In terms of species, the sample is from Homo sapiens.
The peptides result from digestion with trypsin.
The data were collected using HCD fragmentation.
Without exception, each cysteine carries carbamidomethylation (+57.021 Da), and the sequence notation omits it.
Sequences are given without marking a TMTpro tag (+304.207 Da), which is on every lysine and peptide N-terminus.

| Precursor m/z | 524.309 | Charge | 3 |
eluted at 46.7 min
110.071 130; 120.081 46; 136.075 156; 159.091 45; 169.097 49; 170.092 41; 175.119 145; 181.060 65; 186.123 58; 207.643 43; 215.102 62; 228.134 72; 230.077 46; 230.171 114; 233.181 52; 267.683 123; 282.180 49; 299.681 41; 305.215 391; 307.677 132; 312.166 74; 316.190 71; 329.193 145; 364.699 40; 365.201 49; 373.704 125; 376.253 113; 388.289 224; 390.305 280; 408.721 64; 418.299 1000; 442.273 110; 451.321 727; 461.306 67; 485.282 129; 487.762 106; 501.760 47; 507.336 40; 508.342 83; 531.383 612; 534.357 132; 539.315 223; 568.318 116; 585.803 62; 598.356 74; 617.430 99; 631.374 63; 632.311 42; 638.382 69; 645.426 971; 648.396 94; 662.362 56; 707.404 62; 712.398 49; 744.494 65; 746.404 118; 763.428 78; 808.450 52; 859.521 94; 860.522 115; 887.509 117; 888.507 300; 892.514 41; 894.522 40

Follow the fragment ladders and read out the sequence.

Precursor neutral mass is 1569.905 Da (m/z 524.309, charge state 3+).

y series | from C-terminus | start H2O + H+ (19.018):
y1 451.321: +432.303 = K(+304.21)
y2 598.356: +147.035 = M(+15.99)
y3 712.398: +114.042 = N
Step from the final y ion to the whole peptide (MH+): 858.51 = a gap that this step does not resolve

b ions in order from the N-terminus, measured from a proton (1.007):
b1 418.299: +417.292 = L/I with the terminal +304.21
b2 531.383: +113.084 = L/I
b3 645.426: +114.043 = N
b4 744.494: +99.068 = V
b5 859.521: +115.027 = D
Final b -> MH+ less water: 693.38 = a gap that this step does not resolve

The peptide comes out as ILNVDNM[Oxidation]K, calculated mass 1569.905 Da. The ladders do not distinguish L from I.

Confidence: 0.99
Peak assignments: {"215.10": "int. VD", "228.13": "int. LN", "230.08": "int. DN", "267.68": "y2-64^2", "299.68": "y2^2", "305.22": "intact tag", "390.31": "a1", "418.30": "b1", "451.32": "y1", "531.38": "b2", "534.36": "y2-64", "598.36": "y2", "617.43": "a3", "645.43": "b3", "648.40": "y3-64", "712.40": "y3", "744.49": "b4", "763.43": "y4-64", "859.52": "b5"}